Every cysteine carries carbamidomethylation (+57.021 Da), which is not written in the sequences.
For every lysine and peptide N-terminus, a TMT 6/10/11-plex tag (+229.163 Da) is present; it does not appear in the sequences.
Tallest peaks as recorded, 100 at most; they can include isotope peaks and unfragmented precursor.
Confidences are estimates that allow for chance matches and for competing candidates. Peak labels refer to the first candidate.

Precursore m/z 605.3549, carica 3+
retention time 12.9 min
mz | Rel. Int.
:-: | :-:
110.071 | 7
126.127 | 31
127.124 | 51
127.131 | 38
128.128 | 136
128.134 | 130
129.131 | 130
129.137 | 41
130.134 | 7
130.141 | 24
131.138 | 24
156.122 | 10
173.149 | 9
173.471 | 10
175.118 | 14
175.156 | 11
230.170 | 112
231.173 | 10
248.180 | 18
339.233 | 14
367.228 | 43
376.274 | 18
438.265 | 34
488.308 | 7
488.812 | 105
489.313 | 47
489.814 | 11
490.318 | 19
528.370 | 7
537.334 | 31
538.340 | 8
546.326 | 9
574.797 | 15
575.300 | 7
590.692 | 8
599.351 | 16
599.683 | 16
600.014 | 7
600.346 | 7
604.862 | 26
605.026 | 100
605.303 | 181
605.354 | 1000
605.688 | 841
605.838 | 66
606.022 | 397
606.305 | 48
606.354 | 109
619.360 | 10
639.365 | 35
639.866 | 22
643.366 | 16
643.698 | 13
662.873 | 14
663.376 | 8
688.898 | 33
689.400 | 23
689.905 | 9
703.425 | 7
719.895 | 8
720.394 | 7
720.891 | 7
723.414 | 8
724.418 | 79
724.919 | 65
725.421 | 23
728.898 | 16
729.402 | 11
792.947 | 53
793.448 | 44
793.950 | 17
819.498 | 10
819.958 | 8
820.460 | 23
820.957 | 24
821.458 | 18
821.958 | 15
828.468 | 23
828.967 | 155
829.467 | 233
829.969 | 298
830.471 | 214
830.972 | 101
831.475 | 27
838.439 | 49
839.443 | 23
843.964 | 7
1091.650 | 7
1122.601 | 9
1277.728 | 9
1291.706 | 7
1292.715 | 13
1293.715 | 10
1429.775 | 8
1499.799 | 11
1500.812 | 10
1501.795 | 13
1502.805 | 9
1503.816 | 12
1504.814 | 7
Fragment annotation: 110.071 is Imm-H, 126.127 is reporter, 127.124 is reporter, 127.131 is reporter, 128.128 is reporter, 128.134 is reporter, 129.131 is reporter, 129.137 is reporter, 130.134 is reporter, 130.141 is reporter, 131.138 is reporter, 230.170 is intact tag, 231.173 is intact tag isotope, 339.233 is a1, 367.228 is b1, 376.274 is y1, 438.265 is b2, 488.812 is y4++, 489.313 is y4++ isotope, 489.814 is y4++ 2nd isotope, 537.334 is b3, 538.340 is b3 isotope, 546.326 is y5++, 599.351 is precursor-H2O+++, 599.683 is precursor-H2O+++ isotope, 600.014 is precursor-H2O+++ 2nd isotope, 600.346 is precursor-H2O+++ 3rd isotope, 605.354 is precursor+++, 605.688 is precursor+++ isotope, 606.022 is precursor+++ 2nd isotope, 606.354 is precursor+++ 3rd isotope, 619.360 is y3, 639.365 is y6++, 639.866 is y6++ isotope, 662.873 is b7++, 663.376 is b7++ isotope, 688.898 is y7++, 689.400 is y7++ isotope, 689.905 is y7++ 2nd isotope, 719.895 is b8++, 720.394 is b8++ isotope, 720.891 is b8++ 2nd isotope, 723.414 is b4, 724.418 is y8++, 724.919 is y8++ isotope, 725.421 is y8++ 2nd isotope, 838.439 is b5, 839.443 is b5 isotope, 1091.650 is y5, 1277.728 is y6
Peptide candidates:
1. HAVWDKENK [0.99]
Cleavages seen: 8 of 8
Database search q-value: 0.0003
Observed mass: 1813.043 Da

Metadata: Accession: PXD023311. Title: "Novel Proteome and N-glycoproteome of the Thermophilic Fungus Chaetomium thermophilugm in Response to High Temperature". Species: Thermochaetoides thermophila. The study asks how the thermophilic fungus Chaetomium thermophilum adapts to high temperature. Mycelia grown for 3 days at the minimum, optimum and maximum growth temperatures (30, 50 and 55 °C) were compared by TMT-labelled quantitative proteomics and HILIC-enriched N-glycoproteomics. The protease here was trypsin. MS instrument: Q Exactive Plus | fragmentation: HCD.